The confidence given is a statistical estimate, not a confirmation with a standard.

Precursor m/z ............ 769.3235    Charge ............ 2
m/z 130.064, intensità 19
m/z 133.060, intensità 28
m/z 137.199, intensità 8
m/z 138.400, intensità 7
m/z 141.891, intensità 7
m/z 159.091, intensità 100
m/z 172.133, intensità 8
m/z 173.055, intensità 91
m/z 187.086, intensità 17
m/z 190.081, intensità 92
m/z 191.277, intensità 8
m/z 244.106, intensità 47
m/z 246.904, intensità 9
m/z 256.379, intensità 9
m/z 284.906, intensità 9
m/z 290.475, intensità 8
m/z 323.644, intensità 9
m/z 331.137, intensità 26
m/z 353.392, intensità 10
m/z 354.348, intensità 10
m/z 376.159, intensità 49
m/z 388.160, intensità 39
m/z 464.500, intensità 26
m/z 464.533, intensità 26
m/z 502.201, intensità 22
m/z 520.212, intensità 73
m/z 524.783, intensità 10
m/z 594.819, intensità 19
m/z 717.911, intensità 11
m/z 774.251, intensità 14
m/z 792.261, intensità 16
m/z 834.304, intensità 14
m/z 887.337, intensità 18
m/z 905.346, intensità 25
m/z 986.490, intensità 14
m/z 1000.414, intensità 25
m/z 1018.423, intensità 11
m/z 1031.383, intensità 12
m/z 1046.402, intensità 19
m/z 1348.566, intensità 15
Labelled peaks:
1018.423  y9
520.212  b4
1000.414  y9-H2O
502.201  b4-H2O
159.091  immonium W
Possible identities: {"WDFAGYQMDYGGK": "tentative, 60%"}

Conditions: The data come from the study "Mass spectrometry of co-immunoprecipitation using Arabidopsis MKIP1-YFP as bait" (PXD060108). Material from Arabidopsis thaliana was analysed. Sample conditions: strain: Col-0; extract: anti-YFP co-immunoprecipitate. Proteins were cut into peptides with trypsin. Instrument = Q Exactive. Multiply charged fragments may be listed at their singly charged m/z, since the data were charge-deconvoluted.